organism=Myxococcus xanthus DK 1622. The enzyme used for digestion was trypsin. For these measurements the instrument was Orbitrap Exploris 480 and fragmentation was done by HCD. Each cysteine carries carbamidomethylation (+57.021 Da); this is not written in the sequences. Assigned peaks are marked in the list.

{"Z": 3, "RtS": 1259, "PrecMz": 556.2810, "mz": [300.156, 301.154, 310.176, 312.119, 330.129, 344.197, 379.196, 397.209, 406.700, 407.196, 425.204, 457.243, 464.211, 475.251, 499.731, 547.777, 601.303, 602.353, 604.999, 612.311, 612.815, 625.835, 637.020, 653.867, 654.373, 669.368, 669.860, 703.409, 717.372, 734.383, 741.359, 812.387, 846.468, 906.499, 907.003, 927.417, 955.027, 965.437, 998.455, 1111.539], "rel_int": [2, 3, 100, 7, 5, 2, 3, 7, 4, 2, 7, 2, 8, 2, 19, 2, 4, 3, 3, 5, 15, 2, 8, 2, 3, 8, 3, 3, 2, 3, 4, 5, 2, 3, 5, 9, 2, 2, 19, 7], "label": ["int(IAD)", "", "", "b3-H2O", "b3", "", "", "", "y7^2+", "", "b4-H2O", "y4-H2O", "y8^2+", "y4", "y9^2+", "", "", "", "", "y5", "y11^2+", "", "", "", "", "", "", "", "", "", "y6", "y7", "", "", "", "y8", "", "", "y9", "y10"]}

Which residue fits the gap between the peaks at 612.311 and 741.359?
Here the gap is 129.048, a match for glutamate (E) with its residue mass of 129.043.

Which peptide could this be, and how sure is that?
EAEIIIADAEHQAEK [99%]

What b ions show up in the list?
b3.